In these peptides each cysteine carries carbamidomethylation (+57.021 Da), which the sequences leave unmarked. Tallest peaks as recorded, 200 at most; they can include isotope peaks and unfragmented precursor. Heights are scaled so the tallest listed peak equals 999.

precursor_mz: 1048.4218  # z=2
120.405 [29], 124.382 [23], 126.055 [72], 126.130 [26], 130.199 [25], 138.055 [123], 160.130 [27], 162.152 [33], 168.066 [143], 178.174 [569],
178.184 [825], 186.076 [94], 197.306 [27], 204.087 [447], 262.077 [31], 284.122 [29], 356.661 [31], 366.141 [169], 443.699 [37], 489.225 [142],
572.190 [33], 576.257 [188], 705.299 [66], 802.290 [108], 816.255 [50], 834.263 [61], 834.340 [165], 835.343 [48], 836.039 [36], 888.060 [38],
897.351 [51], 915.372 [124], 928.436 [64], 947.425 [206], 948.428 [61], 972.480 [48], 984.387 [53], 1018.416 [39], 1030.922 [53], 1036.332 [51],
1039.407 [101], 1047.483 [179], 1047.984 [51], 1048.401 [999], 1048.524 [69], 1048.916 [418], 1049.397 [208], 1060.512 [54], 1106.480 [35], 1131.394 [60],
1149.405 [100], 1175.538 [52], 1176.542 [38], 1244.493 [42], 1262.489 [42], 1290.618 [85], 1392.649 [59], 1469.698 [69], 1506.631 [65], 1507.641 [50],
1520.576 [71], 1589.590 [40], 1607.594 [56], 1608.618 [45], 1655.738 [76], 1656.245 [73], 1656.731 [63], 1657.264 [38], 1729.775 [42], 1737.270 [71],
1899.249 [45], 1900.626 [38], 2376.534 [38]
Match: EDESEDESDILEESPCGR
Posterior probability: 0.99
Molecular formula: C81H126N22O41S
Intensity explained: 23%
Bond coverage: 9 of 17
Precursor neutral mass: 2094.829 Da
Peak assignments: 947.425 -> y8, 576.257 -> y5, 834.340 -> y7, 489.225 -> y4, 1039.407 -> precursor-H2O++, 1149.405 -> b10, 1520.576 -> b13, 705.299 -> y6, 1506.631 -> y13, 948.428 -> y8 isotope, 834.263 -> b7, 1131.394 -> b10-H2O, 1607.594 -> b14, 1060.512 -> y9, 1175.538 -> y10, 1036.332 -> b9, 816.255 -> b7-H2O, 1507.641 -> y13 isotope, 835.343 -> y7 isotope, 1244.493 -> b11-H2O, 1262.489 -> b11, 1589.590 -> b14-H2O, 1176.542 -> y10 isotope, 572.190 -> b5-H2O

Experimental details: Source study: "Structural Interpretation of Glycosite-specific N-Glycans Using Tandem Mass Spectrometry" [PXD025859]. Sample details: organism: Mus musculus; material: brain; treatment: fucosidase. Protease: trypsin. Acquisition details: instrument Orbitrap Fusion Lumos, fragmentation HCD.